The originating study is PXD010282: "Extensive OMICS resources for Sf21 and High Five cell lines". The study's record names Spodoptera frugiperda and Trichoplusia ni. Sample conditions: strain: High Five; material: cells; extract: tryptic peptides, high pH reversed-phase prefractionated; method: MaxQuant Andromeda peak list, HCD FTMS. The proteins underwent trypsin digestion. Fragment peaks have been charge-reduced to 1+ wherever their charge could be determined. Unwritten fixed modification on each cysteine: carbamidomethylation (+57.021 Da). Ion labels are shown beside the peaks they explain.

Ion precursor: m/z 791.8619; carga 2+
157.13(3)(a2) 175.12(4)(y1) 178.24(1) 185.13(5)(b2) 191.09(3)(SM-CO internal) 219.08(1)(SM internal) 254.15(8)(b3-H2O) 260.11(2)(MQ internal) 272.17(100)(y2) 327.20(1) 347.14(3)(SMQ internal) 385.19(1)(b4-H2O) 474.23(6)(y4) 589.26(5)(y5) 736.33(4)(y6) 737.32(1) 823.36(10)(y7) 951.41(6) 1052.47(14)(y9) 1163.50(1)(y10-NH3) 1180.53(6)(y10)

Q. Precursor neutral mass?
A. That works out to 1581.709 Da: (m/z − 1.00728) × 2.

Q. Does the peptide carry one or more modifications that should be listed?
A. Yes, specifically deamidation on N10.

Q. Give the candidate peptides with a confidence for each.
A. LASMQTQSFN[Deamidated]SDPR [firm]

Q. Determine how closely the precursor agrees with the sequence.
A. Expected m/z 791.8619; deviation 0.0 ppm.

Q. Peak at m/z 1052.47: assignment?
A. You are looking at y9 at m/z 1052.47, which corresponds to the last 9 residues (TQSFNSDPR), charge 1+.

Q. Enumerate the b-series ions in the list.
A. b2.